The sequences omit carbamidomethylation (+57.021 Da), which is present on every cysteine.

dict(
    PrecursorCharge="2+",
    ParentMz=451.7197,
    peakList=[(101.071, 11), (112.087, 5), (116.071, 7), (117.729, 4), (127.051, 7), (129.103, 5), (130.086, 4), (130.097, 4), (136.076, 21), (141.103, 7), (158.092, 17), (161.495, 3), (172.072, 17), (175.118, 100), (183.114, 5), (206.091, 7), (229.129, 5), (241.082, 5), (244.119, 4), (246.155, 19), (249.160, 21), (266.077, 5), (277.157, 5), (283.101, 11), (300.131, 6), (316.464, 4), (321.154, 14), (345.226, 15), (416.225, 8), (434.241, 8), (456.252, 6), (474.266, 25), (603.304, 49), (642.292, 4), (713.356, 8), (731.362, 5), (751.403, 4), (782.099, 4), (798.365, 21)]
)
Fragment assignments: imm(Q) 101.071, imm(R-NH3) 112.087, y1-NH3 158.092, b2 172.072, y1 175.118, y2-NH3 229.129, y2 246.155, b3-NH3 283.101, b3 300.131, y3 345.226, y4-H2O 456.252, y4 474.266, y5 603.304, y6-H2O 713.356, y6 731.362
Possible sequences:
1. NGQEEVAR (prob. 99%)
Mods: none | Theoretical neutral mass: 901.4254 Da | Share of listed intensity explained: 62% | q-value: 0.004 | Stretches of unproven order: N1-G2

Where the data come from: Proteins were cut into peptides with trypsin. Note that the instrument was Q Exactive. The peak lists were processed by MaxQuant, which moves fragments of known charge to their 1+ m/z.